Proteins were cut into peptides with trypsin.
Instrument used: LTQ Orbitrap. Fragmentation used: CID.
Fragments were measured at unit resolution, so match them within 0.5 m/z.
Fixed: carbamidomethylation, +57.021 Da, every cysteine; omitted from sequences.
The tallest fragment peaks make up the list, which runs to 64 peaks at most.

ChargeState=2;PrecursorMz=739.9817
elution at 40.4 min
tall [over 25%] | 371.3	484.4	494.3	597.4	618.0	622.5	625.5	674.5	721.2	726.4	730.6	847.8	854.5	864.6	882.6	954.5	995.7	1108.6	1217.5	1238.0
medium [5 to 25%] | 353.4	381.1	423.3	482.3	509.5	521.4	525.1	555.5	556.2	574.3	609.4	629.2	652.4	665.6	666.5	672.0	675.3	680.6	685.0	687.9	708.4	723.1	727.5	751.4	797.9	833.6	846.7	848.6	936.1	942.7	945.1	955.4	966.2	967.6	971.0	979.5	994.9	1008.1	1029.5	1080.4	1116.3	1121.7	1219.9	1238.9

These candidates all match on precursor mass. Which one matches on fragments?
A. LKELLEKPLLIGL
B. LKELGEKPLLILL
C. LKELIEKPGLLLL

C, sequence LKELIEKPGLLLL. Matches among the b and y ions: 11 for A, 8 for B and 13 for C.

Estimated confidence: 0.99
Peak assignments: 882.6 [y8]; 1238.0 [y11]; 674.5 [b12^2 or y12-H2O^2]; 995.7 [y9]; 1108.6 [y10]; 618.0 [b11^2]; 625.5 [y6]; 726.4 [b6]; 597.4 [b5]; 484.4 [b4]; 371.3 [b3]; 854.5 [b7]; 1121.7 [b10]; 708.4 [b6-H2O]; 727.5 [b6 M+1]; 1238.9 [y11 M+1]